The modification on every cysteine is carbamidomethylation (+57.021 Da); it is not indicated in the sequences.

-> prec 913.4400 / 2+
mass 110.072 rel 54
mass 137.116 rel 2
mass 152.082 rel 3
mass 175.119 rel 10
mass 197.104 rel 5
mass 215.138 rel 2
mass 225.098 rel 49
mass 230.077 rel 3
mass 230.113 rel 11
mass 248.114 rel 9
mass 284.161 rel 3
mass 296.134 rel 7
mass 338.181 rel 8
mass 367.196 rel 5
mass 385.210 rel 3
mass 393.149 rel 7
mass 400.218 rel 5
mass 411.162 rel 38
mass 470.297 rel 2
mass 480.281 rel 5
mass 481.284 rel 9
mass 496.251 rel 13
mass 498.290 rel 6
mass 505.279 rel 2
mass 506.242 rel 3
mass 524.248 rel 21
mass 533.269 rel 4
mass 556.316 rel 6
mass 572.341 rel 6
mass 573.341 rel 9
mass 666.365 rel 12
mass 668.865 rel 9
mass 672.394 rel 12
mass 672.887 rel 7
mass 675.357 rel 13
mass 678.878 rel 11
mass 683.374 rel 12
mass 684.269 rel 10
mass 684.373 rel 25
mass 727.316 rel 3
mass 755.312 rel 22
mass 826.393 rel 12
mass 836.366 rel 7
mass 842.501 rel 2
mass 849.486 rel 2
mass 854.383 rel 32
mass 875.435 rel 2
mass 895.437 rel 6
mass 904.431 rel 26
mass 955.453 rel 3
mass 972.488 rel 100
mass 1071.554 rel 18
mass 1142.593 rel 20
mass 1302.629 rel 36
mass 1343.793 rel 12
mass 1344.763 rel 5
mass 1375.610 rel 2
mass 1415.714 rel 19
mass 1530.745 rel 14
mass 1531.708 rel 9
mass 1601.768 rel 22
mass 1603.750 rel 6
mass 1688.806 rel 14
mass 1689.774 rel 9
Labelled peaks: 175.119 y1 +R; 338.181 y2 +Y; 675.357 y5 +SHI; 875.435 y7 +AE; 972.488 y8 +P; 1071.554 y9 +V; 1142.593 y10 +A; 1302.629 y11 +C; 1415.714 y12 +I; 1530.745 y13 +D; 1601.768 y14 +A; 1688.806 y15 +S; 225.098 b2 +HS; 296.134 b3 +A; 411.162 b4 +D; 524.248 b5 +I; 684.269 b6 +C; 755.312 b7 +A; 854.383 b8 +V; 1375.610 b13; 826.393 b15(2+) +IY; 955.453 y8-NH3; 393.149 b4-H2O; 506.242 b5-H2O; 836.366 b8-H2O; 197.104 a2; 496.251 a5; 727.316 a7; 904.431 precursor-H2O(2+); 110.072 imm. H
Top hit: HSADICAVPAESHIYR - confident
Formula: C78H120N24O25S
Monoisotopic mass: 1824.8577 Da
Error: +4.2 ppm
Explained intensity: 71%
Backbone bonds with an ion: 13 of 15
Protein: Leukocyte antigen CD37 (CD37, P11049)
Residues: 212-227
Species: Homo sapiens
Order not shown by the fragments: A10-E11, S12-H13

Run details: The sample is from Homo sapiens. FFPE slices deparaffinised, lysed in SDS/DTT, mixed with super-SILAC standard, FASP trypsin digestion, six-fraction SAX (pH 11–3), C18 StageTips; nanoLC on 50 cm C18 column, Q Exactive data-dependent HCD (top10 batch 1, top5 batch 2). Enzyme used for proteolysis: trypsin. Fragmentation used: HCD.